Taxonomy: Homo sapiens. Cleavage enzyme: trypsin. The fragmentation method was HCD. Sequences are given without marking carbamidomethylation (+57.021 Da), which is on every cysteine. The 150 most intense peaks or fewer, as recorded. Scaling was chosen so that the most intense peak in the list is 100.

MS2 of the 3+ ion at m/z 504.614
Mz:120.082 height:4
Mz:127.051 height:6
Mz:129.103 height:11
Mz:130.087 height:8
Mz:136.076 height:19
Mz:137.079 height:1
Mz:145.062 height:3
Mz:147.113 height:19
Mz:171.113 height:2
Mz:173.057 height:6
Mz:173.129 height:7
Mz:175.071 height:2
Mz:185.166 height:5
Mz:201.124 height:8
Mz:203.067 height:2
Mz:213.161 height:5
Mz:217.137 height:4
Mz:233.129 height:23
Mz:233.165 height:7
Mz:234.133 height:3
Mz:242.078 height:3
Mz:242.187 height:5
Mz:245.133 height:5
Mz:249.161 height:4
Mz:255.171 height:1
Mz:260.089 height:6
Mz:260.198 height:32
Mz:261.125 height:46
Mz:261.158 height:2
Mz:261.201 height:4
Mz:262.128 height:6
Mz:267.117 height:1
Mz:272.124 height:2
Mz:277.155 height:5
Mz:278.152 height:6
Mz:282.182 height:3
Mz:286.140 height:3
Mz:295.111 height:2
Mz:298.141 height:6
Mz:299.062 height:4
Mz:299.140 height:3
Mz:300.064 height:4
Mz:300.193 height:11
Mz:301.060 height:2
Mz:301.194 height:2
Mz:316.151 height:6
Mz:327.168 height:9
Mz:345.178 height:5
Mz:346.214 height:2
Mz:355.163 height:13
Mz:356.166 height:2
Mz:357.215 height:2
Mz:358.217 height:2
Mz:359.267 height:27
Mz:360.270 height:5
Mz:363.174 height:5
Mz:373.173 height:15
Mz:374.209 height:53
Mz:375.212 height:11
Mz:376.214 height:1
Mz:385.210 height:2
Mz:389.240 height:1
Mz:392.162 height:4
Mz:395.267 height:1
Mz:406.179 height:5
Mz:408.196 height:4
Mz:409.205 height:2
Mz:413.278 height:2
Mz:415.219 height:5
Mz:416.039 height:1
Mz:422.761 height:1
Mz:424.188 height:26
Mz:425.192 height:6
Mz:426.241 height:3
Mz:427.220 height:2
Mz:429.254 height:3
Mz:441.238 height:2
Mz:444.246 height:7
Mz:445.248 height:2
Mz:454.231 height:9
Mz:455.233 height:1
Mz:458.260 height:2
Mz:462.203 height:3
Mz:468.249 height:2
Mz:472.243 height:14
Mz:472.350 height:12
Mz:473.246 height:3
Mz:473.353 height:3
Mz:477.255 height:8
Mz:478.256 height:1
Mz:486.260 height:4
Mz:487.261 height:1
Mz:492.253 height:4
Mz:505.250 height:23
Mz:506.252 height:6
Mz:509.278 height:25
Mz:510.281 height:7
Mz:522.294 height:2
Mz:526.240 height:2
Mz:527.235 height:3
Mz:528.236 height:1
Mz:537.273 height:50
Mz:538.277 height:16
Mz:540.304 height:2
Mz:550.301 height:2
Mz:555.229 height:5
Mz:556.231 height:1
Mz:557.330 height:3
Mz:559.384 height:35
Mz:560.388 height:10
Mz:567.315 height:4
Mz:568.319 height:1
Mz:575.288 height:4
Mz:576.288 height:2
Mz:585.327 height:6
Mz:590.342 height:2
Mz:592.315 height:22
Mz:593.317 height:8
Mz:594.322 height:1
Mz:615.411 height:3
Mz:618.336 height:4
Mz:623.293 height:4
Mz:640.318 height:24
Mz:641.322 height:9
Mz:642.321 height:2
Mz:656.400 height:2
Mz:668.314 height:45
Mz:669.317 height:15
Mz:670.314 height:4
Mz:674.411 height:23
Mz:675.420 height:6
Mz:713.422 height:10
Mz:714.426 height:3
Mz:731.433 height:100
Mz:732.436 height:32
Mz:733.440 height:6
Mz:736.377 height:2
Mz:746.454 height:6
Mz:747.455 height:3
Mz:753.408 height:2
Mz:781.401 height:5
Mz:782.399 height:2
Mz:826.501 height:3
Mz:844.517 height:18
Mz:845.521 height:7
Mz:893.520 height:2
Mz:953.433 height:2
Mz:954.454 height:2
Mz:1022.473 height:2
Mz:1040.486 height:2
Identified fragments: 147.113 is y_1+ | 260.198 is y_2+ | 359.267 is y_3+ | 472.350 is y_4+ | 559.384 is y_5+ | 674.411 is y_6+ | 731.433 is y_7+ | 844.517 is y_8+ | 422.761 is y_8++ | 261.125 is b_2+ | 424.188 is b_3+ | 537.273 is b_4+ | 668.314 is b_5+ | 781.401 is b_6+ | 1040.486 is b_9+ | 129.103 is y_1-H2O+ | 130.087 is y_1-NH3+ | 242.187 is y_2-H2O+ | 656.400 is y_6-H2O+ | 713.422 is y_7-H2O+ | 357.215 is y_7-H2O++ | 826.501 is y_8-H2O+ | 406.179 is b_3-H2O+ | 1022.473 is b_9-H2O+ | 233.129 is a_2+ | 509.278 is a_4+ | 640.318 is a_5+ | 753.408 is a_6+ | 145.062 is internal GD-CO | 171.113 is internal LG | 173.057 is internal GD | 173.129 is internal SL-CO | 175.071 is internal DS-CO | 185.166 is internal LV-CO | 201.124 is internal SL | 203.067 is internal DS | 213.161 is internal LV | 217.137 is internal LM-CO | 242.078 is internal GDS-H2O | 245.133 is internal LM | 249.161 is internal YL-CO | 260.089 is internal GDS | 277.155 is internal YL | 282.182 is internal SLV-H2O | 286.140 is internal LGD | 298.141 is internal DSL-H2O | 300.193 is internal SLV | 316.151 is internal DSL | 358.217 is internal LML | 373.173 is internal LGDS | 374.209 is internal PYL | 408.196 is internal YLM | 413.278 is internal SLVL | 415.219 is internal DSLV | 505.250 is internal PYLM | 618.336 is internal PYLML | 136.076 is Imm-Y | 137.079 is Imm-Y iso1 | 234.133 is a_2+ iso1 | 261.201 is y_2+ iso1 | 262.128 is b_2+ iso1 | 301.194 is internal SLV iso1 | 360.270 is y_3+ iso1 | 375.212 is internal PYL iso1 | 376.214 is internal PYL iso2 | 425.192 is b_3+ iso1 | 473.353 is y_4+ iso1 | 506.252 is internal PYLM iso1 | 510.281 is a_4+ iso1 | 538.277 is b_4+ iso1 | 560.388 is y_5+ iso1 | 641.322 is a_5+ iso1 | 642.321 is a_5+ iso2 | 669.317 is b_5+ iso1 | 670.314 is b_5+ iso2 | 675.420 is y_6+ iso1 | 714.426 is y_7-H2O+ iso1 | 732.436 is y_7+ iso1 | 733.440 is y_7+ iso2 | 782.399 is b_6+ iso1 | 845.521 is y_8+ iso1
Proposed sequence: YPYLMLGDSLVLK, 99%
PTMs: none; Chemical formula: C72H114N14O19S; Monoisotopic mass: 1510.8105 Da; Bond coverage: 11 of 12; Measured neutral mass: 1510.820 Da